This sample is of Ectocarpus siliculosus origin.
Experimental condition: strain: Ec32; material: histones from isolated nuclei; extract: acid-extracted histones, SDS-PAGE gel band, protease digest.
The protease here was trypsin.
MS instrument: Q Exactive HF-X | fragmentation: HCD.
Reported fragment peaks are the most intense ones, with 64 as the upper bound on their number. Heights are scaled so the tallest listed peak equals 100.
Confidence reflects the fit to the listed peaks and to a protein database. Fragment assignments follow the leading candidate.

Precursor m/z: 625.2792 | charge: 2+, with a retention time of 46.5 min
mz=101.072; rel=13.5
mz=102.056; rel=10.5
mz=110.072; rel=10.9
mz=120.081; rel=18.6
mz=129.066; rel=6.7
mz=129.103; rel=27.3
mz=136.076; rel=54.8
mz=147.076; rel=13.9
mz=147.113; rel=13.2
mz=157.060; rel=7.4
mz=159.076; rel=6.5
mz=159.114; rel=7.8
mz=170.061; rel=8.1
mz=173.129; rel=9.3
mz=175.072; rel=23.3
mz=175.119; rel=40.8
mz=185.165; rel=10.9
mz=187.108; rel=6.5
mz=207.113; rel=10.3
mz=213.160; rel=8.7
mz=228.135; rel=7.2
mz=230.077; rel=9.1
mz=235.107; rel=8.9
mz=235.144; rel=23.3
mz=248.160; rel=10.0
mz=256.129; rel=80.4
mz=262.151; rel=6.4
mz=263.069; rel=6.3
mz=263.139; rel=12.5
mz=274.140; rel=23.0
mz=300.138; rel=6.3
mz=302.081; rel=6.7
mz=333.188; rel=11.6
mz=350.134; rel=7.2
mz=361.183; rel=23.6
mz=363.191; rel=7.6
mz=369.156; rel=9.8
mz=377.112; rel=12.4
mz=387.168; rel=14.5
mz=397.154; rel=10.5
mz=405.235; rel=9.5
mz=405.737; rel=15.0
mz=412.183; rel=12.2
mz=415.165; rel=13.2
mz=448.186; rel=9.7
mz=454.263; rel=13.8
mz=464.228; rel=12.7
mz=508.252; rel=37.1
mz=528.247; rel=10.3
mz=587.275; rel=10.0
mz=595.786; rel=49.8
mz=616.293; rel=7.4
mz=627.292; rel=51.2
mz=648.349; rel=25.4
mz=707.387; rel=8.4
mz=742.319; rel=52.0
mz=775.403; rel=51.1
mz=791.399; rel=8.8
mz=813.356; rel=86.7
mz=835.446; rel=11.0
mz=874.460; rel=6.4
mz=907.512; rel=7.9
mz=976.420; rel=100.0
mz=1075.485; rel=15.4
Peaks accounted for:
y1: 175.12
y2: 262.15
y3: 333.19
y4: 464.23
y5: 627.29
y6: 742.32
y7: 813.36
y8: 976.42
y9: 1075.49
b2: 175.07
b3: 274.14
b2-H2O: 157.06
b3-H2O: 256.13
a2: 147.08
int(AS): 159.08
int(SV-CO): 159.11
int(SV): 187.11
int(YA-CO): 207.11
int(YA): 235.11
int(VY-CO): 235.14
int(VY): 263.14
int(YAD): 350.13
imm Y: 136.08
Candidates:
  SSVYADYMASR	very high, 99%
Modified residues: none
Formula: C53H80N14O19S
Calculated mass: 1248.5445 Da
Precursor mass error: -0.5 ppm
Share of listed intensity explained: 54%
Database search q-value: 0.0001
Protein match: Uncharacterized protein (Esi_0031_0075, D8LKW1)
Order not fixed by the main ion series: none